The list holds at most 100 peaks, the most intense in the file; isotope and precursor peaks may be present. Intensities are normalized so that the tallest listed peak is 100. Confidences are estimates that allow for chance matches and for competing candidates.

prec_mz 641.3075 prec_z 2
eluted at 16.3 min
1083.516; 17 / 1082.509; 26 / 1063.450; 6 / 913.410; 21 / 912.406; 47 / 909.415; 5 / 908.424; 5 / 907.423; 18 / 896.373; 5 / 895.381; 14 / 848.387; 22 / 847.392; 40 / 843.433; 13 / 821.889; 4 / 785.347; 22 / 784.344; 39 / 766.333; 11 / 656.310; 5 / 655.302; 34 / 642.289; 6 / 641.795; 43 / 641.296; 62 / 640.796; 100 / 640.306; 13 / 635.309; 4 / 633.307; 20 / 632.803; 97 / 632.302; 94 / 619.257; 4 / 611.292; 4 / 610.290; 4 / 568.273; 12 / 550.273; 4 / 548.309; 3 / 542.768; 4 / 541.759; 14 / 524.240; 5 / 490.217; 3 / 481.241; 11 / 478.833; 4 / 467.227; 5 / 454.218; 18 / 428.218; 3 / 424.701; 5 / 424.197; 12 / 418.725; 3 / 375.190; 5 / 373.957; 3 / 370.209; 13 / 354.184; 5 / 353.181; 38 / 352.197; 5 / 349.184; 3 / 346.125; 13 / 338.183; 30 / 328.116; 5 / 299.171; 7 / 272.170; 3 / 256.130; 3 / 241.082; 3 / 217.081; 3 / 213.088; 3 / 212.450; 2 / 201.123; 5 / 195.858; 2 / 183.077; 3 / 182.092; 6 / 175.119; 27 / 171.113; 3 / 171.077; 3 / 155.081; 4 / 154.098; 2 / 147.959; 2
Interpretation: QAK[Acetyl]QESTEYR
Assignment confidence: high
Modified residues: acetylation on K3; Chemical formula: C53H84N16O21; Theoretical neutral mass: 1280.5997 Da; Intensity explained: 57%; Bond coverage: 8 of 9; Observed mass: 1280.600 Da; Order not fixed by the main ion series: Q1-A2
What each peak is: 175.12 y1, 182.09 b2-H2O, 183.08 b2-NH3, 217.08 ES internal, 299.17 K[Acetyl]Q internal, 338.18 y2, 352.20 b3-H2O, 353.18 b3-NH3, 354.18 b3-NH3 13C, 370.21 b3, 467.23 y3, 481.24 b4-NH3, 541.76 y8²⁺, 568.27 y4, 610.29 b5-NH3, 632.30 p-H2O²⁺, 632.80 p-H2O²⁺ 13C, 633.31 p-H2O²⁺ 13C2, 655.30 y5, 656.31 y5 13C, 766.33 y6-H2O, 784.34 y6, 785.35 y6 13C, 895.38 y7-NH3, 912.41 y7, 913.41 y7 13C, 1082.51 y8, 1083.52 y8 13C

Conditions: Species sampled: Homo sapiens. The sample: run type: fraction series; strain: Jurkat; material: cell lysate; extract: ubiquitinated peptides (COFRADIC enrichment); method: Q Exactive. The digesting enzyme was trypsin. Which fragmentation method? HCD.